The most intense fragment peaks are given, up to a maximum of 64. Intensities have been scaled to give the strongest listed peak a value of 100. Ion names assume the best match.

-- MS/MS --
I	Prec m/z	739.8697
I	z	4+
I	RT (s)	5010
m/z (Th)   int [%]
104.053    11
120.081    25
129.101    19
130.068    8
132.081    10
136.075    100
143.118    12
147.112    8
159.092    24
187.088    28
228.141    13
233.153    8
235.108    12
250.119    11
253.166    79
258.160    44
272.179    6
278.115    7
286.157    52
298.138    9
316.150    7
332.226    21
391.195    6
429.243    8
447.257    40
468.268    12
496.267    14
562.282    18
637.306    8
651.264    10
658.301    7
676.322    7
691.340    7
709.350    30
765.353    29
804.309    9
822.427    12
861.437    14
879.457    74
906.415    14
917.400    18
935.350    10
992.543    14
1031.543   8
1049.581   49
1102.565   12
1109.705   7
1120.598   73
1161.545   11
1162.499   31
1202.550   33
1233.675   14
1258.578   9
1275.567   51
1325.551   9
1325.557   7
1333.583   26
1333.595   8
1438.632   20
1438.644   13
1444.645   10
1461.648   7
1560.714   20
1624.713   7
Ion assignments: 104.05: Imm-M, 120.08: Imm-F, 129.10: y1-H2O+, 136.08: Imm-Y, 147.11: y1+, 159.09: Imm-W, 235.11: int(SF), 250.12: int(NY-CO), 258.16: a2+, 278.12: int(NY), 286.16: b2+, 332.23: y3+, 391.20: int(INY), 429.24: y4-H2O+, 447.26: y4+, 468.27: b4-H2O+, 562.28: y5+, 658.30: b11-H2O++, 691.34: y6-H2O+, 709.35: y6+, 822.43: y7+, 861.44: y8-H2O+, 879.46: y8+, 992.54: y9+, 1031.54: y10-H2O+, 1049.58: y10+, 1120.60: y11+, 1202.55: b10+, 1233.68: y12+, 1333.58: b11+, 1560.71: b13+
Peptide: VWLSFTHDTDMINYLAGIGLFDN[+0.9840]GKK (confidence 95%)
Theoretical neutral mass: 2955.4477 Da; Intensity explained: 61%; Cleavages seen: 15 of 25; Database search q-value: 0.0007; Neutral mass: 2955.450 Da; Residues whose order the peaks leave open: V1-W2, L3-D10, I12-N13, G24-K25

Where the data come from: Digestion of the proteins employed trypsin.